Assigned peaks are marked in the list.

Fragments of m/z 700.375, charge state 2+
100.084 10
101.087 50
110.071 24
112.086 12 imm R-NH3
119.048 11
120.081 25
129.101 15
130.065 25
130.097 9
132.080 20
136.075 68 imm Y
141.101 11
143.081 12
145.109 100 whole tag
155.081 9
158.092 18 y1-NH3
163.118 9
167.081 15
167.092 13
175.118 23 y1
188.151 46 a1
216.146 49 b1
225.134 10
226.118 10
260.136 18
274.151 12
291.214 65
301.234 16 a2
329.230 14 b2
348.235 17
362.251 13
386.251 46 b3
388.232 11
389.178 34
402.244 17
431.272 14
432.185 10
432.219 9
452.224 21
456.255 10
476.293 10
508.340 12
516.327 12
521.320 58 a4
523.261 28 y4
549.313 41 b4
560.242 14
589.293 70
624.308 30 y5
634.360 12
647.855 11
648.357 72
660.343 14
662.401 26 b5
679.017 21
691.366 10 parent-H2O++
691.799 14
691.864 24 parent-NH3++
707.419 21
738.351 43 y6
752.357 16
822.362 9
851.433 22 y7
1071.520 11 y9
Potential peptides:
* [iTRAQ4plex]-AIGYLNTGYQR, 99%
Mods: an iTRAQ 4-plex tag on the N-terminus
Chemical formula: C60[13C]3H98N17[15N]O18
Bonds covered: 8 of 10
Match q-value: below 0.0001
Protein: Alpha-2-macroglobulin (A2M, P01023)
Protein positions: 1004-1014
Protein's organism: Homo sapiens
Order not shown by the fragments: G8-Q10

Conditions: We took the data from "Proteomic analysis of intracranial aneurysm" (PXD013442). The sample analysed here came from Homo sapiens. Recorded for this sample: material: brain vessel tissue; groups in itraq mix: control and three intracranial aneurysm subgroups (pooled). Digest: trypsin. Spectra were acquired by HCD fragmentation; the instrument was LTQ Orbitrap.